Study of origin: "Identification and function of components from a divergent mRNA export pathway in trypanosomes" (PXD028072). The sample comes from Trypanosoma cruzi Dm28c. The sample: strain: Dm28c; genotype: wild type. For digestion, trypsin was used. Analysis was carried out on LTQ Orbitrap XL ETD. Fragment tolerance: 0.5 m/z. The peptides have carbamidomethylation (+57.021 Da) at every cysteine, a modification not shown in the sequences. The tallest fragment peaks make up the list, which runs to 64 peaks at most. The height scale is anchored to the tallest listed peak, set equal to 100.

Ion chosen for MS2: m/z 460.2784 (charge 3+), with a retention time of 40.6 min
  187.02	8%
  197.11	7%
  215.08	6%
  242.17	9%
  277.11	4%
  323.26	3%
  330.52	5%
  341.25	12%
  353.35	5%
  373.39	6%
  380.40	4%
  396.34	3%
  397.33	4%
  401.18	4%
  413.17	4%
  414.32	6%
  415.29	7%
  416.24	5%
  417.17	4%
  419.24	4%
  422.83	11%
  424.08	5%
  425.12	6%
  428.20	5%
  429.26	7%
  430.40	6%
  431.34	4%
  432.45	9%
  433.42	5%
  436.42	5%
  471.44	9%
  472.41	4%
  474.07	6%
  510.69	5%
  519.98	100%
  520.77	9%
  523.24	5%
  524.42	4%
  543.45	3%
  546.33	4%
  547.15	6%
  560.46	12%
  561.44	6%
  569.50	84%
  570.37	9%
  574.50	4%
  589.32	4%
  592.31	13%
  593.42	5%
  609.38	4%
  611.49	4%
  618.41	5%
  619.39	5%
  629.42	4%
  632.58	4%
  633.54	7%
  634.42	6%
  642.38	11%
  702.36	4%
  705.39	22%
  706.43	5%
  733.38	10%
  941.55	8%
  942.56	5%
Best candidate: LKVPPALHQFTK
Confidence: confident
Modified residues: none
Molecular formula: C66H107N17O15
Monoisotopic mass: 1377.8133 Da
Precursor mass error: +0.1 ppm
Matched intensity: 48%
Protein match: 60S ribosomal protein L7a (TCDM_01690, V5DPU1)
Location: 115-126
Measured neutral mass: 1377.813 Da
Residues whose order the peaks leave open: P5-H8, Q9-K12
Annotation:
  187.02	8% ?
  197.11	7% ?
  215.08	6% ?
  242.17	9% b2
  277.11	4% ?
  323.26	3% ?
  330.52	5% ?
  341.25	12% b3
  353.35	5% ?
  373.39	6% ?
  380.40	4% ?
  396.34	3% ?
  397.33	4% ?
  401.18	4% ?
  413.17	4% ?
  414.32	6% ?
  415.29	7% ?
  416.24	5% ?
  417.17	4% ?
  419.24	4% ?
  422.83	11% y7^2+ or y11^3+
  424.08	5% ?
  425.12	6% ?
  428.20	5% ?
  429.26	7% ?
  430.40	6% ?
  431.34	4% ?
  432.45	9% ?
  433.42	5% ?
  436.42	5% ?
  471.44	9% y8^2+
  472.41	4% ?
  474.07	6% ?
  510.69	5% ?
  519.98	100% y9^2+
  520.77	9% ?
  523.24	5% y4
  524.42	4% ?
  543.45	3% ?
  546.33	4% ?
  547.15	6% ?
  560.46	12% y10-H2O^2+
  561.44	6% ?
  569.50	84% y10^2+
  570.37	9% ?
  574.50	4% ?
  589.32	4% ?
  592.31	13% ?
  593.42	5% ?
  609.38	4% ?
  611.49	4% ?
  618.41	5% ?
  619.39	5% ?
  629.42	4% ?
  632.58	4% ?
  633.54	7% y11^2+
  634.42	6% ?
  642.38	11% y5-H2O
  702.36	4% ?
  705.39	22% ?
  706.43	5% ?
  733.38	10% ?
  941.55	8% y8
  942.56	5% y8 13C